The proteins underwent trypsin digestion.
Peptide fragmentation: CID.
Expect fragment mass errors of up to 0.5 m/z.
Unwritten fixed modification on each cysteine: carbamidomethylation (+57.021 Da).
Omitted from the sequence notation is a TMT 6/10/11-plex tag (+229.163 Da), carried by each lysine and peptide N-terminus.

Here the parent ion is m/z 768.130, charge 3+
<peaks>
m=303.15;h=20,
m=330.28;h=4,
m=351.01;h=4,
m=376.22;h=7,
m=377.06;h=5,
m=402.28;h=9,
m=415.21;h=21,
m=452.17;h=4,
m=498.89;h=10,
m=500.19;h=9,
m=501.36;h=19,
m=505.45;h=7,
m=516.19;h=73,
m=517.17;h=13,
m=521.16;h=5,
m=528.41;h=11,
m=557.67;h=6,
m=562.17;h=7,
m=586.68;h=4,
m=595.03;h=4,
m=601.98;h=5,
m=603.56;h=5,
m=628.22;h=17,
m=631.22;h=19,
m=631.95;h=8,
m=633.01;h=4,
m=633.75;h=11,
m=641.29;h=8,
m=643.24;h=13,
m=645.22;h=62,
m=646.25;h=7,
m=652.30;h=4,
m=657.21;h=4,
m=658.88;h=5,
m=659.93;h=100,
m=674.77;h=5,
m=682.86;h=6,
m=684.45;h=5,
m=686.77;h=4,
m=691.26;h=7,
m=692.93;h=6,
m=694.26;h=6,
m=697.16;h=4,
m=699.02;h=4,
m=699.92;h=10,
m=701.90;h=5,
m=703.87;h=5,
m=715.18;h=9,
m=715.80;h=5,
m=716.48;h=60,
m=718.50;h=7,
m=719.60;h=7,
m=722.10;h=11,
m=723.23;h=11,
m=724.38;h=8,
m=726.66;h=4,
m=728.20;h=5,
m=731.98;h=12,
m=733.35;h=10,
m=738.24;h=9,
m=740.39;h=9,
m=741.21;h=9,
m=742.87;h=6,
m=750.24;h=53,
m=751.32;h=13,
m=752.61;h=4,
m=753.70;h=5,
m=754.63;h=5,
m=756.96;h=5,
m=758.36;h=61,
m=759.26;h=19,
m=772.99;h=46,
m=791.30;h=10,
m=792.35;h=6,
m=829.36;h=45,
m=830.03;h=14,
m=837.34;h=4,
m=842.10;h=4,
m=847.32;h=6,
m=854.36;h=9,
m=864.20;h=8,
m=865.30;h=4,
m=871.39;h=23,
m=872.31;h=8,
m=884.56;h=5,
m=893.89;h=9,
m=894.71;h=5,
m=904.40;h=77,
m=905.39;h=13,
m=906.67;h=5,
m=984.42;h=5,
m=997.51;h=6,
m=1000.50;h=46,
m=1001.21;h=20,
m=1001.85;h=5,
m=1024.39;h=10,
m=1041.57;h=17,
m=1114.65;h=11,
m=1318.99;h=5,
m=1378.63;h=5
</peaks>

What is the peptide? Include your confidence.
IATLYLPLFGLLIENVQR, probability 0.99

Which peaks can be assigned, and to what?
303.15 (y2), 402.28 (y3), 501.36 (b7++), 516.19 (y4), 517.17 (y4 iso1), 521.16 (y9++), 628.22 (b4 or y5-NH3), 631.22 (b9++), 645.22 (y5), 646.25 (y5 iso1), 659.93 (b10++), 699.92 (y12++), 716.48 (b11++), 740.39 (y6-H2O), 741.21 (y6-NH3), 758.36 (y6), 759.26 (y6 iso1), 772.99 (b12++), 791.30 (b5), 792.35 (b5 iso1), 829.36 (b13++), 854.36 (y7-NH3), 871.39 (y7), 872.31 (y7 iso1), 893.89 (b14++), 904.40 (b6), 905.39 (b6 iso1), 984.42 (y8), 1000.50 (b16++), 1041.57 (y9), 1114.65 (b8)